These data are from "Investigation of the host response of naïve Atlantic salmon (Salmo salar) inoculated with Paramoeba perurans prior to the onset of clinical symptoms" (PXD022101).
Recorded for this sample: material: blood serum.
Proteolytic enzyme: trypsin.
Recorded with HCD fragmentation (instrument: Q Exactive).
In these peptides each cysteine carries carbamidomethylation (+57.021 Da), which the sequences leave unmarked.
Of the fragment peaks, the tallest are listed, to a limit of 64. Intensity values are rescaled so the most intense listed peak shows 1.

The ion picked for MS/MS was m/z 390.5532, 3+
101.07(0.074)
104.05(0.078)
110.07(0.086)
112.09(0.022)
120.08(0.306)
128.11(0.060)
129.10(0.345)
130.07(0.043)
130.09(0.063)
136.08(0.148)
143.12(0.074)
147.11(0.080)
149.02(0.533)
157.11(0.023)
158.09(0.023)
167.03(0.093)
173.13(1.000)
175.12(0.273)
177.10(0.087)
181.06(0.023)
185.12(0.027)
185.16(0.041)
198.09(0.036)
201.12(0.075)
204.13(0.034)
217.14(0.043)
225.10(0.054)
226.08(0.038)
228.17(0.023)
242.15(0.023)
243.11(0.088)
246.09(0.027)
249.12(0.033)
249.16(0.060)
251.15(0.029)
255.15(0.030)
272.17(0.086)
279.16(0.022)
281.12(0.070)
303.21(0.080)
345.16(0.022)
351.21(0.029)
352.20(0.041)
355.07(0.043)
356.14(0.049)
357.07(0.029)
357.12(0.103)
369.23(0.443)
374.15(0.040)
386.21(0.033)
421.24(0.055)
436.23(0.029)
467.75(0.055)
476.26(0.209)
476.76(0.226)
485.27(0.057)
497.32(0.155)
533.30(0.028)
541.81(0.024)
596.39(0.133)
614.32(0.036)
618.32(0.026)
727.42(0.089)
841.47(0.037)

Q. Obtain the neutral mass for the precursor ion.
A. Taking the proton mass 1.00728 off the m/z and then multiplying by 3 gives 1168.638 Da.

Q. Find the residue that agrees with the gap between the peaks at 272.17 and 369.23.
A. The interval measures 97.06 and matches proline (P), residue mass 97.05.

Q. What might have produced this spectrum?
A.
1. SLQNMVKPPR [almost certain]

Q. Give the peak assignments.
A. 173.13 a2, 369.23 y3, 175.12 y1, 476.76 y8-NH3 2+, 497.32 y4, 596.39 y5, 727.42 y6, 243.11 int(QN), 272.17 y2, 104.05 immonium M, 201.12 b2, 101.07 immonium Q, 249.16 y4 2+, 485.27 y8 2+, 421.24 y7 2+, 352.20 y3-NH3, 374.15 int(QNM), 841.47 y7, 255.15 y2-NH3, 351.21 y3-H2O, 533.30 y9-NH3 2+, 185.12 y3 2+, 246.09 int(NM), 541.81 y9 2+, 158.09 y1-NH3, 242.15 int(LQ), 157.11 y1-H2O, 228.17 int(VK), 345.16 int(NMV), 112.09 immonium R-NH3

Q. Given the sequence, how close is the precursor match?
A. Against the calculated m/z of 390.5535, the error is -0.8 ppm.

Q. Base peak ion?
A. The peak at m/z 173.13 is a2: the first 2 residues (SL), charge 1+, minus CO.

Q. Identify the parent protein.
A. Macrophage-capping protein (LOC106568976, A0A1S3LWQ4), residues 600 to 609; it is shared, with other genes numbering 2.